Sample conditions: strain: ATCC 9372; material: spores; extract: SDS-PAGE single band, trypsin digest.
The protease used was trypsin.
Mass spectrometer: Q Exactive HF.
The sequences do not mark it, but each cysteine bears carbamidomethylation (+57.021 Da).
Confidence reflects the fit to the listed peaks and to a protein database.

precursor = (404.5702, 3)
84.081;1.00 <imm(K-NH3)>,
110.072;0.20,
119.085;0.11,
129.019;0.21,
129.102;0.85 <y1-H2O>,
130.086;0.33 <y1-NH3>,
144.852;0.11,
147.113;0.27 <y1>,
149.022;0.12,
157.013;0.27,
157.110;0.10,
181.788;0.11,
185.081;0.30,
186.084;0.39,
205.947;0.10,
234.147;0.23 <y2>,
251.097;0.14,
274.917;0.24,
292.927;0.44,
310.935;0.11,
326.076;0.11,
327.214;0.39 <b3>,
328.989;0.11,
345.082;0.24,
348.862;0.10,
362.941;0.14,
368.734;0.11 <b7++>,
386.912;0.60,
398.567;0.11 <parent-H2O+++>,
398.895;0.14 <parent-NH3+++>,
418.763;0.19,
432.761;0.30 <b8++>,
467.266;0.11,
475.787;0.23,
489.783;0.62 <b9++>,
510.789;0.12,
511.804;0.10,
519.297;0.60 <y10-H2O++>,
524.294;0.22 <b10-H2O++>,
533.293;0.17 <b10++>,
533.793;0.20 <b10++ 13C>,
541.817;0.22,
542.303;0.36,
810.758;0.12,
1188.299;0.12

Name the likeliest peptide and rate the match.
RGLPVRGQNSK
Estimated confidence: 99%

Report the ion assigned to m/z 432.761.
m/z 432.761 represents b8++, namely the first 8 residues (RGLPVRGQ), charge 2+.

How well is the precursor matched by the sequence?
Error -0.6 ppm vs. calculated m/z 404.5704.

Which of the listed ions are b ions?
b3, b7, b8, b9 and b10.

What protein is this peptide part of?
Small ribosomal subunit protein uS13 (rpsM, A0ABM5M3P9), residues 93 to 103.